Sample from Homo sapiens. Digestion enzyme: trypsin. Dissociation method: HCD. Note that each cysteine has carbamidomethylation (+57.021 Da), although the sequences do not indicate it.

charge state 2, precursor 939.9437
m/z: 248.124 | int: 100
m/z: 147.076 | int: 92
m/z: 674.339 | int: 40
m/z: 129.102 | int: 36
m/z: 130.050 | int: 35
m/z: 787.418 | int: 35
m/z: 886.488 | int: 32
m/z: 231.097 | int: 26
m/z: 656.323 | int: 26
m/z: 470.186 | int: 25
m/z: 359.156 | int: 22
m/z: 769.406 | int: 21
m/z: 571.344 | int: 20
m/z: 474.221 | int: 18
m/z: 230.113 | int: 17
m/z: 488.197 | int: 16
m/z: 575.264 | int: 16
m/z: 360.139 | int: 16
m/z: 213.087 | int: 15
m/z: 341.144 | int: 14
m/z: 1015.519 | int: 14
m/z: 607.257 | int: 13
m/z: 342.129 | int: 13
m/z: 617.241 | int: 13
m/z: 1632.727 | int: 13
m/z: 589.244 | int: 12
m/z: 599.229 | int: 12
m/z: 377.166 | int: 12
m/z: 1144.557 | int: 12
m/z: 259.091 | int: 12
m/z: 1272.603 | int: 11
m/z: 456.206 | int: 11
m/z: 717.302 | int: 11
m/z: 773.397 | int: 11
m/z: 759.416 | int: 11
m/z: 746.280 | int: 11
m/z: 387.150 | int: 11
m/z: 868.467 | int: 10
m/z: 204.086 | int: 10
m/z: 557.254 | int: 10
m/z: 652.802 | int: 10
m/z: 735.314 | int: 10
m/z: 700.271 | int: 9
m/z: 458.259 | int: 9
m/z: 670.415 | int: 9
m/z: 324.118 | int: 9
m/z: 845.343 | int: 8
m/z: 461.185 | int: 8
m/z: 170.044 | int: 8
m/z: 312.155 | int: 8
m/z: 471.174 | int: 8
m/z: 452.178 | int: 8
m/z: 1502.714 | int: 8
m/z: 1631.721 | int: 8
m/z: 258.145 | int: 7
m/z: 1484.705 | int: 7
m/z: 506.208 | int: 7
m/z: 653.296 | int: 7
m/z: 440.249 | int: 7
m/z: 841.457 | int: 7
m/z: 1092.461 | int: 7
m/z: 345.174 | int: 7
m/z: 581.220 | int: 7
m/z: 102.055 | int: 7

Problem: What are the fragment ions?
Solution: 102.055 -> immonium E; 130.050 -> y1-NH3; 147.076 -> y1; 230.113 -> y2-H2O; 231.097 -> y2-NH3; 248.124 -> y2; 258.145 -> int EK; 259.091 -> int EE; 345.174 -> b3; 359.156 -> y3-H2O; 360.139 -> y3-NH3; 377.166 -> y3; 387.150 -> int EEQ; 456.206 -> b4-H2O; 458.259 -> int KETV; 461.185 -> int TEET; 474.221 -> b4; 488.197 -> y4-H2O; 506.208 -> y4; 557.254 -> b5-H2O; 575.264 -> b5; 589.244 -> y5-H2O; 607.257 -> y5; 656.323 -> b6-H2O; 674.339 -> b6; 717.302 -> y6-H2O; 735.314 -> y6; 769.406 -> b7-H2O; 787.418 -> b7; 868.467 -> b8-H2O; 886.488 -> b8; 1015.519 -> b9; 1092.461 -> y9; 1144.557 -> b10; 1484.705 -> b13-H2O; 1502.714 -> b13

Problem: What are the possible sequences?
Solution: SEKETVIVEEQTEETQ [99%]

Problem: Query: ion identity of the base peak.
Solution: The peak at m/z 248.124 comes from y2, that is, the last 2 residues (TQ), charge 1+.

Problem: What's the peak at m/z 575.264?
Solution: m/z 575.264 = b5; the first 5 residues (SEKET), charge 1+.

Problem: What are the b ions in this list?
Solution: b3, b4, b5, b6, b7, b8, b9, b10 and b13.

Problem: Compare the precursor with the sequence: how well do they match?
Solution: The calculated m/z equals 939.9444; accordingly, the error equals -0.7 ppm.